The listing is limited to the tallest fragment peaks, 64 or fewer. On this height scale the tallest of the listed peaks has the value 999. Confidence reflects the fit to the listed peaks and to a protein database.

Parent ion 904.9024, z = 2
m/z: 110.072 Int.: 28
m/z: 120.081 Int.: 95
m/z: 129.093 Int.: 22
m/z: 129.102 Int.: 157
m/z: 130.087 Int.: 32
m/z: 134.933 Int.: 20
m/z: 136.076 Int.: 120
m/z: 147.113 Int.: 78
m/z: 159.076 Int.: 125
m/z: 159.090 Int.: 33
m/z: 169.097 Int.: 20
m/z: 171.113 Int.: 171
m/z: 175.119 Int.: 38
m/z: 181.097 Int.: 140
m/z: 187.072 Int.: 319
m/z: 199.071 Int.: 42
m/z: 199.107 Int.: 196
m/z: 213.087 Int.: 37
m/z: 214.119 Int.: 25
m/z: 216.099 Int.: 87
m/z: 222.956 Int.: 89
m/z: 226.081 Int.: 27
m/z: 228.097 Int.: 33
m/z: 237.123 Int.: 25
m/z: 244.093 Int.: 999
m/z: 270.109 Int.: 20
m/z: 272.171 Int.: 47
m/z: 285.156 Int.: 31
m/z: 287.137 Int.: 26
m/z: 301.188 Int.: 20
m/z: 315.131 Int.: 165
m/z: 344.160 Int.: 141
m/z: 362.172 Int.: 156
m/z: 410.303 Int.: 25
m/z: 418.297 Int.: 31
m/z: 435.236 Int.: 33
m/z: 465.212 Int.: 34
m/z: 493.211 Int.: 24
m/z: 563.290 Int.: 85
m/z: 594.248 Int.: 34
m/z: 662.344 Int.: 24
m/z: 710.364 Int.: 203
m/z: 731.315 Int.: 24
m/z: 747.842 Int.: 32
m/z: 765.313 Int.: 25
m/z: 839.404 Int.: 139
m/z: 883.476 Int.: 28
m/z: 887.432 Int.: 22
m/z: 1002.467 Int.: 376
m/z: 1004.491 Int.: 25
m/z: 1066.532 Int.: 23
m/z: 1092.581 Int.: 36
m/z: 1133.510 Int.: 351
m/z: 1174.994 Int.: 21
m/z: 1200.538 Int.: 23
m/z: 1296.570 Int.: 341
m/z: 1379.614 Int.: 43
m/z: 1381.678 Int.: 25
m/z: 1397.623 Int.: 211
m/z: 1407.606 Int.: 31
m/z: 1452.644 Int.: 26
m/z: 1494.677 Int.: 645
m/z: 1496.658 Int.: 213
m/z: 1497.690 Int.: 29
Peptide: DAGAPTYMYEFQYRP, probability 99%
Residues the ladder does not order: D1-A2, R14-P15
Fragment annotation: 244.093 = b3, 1494.677 = y11, 1002.467 = y7, 1133.510 = y8, 1296.570 = y9, 187.072 = b2, 1397.623 = y10, 710.364 = y5, 199.107 = int(PT), 171.113 = int(PT-CO), 315.131 = b4, 362.172 = int(PTY), 344.160 = int(PTY-H2O), 181.097 = int(PT-H2O), 839.404 = y6, 159.076 = a2, 136.076 = imm(Y), 120.081 = imm(F), 216.099 = a3, 563.290 = y4, 272.171 = y2, 1379.614 = y10-H2O, 435.236 = y3, 747.842 = y11^2, 226.081 = b3-H2O, 287.137 = a4, 493.211 = int(PTYM), 169.097 = int(AP)

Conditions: Sample: Homo sapiens. Conditions of this sample: material: liver tissue; method: LC-MS/MS, Q Exactive HF. Tandem mass spectra were obtained by HCD.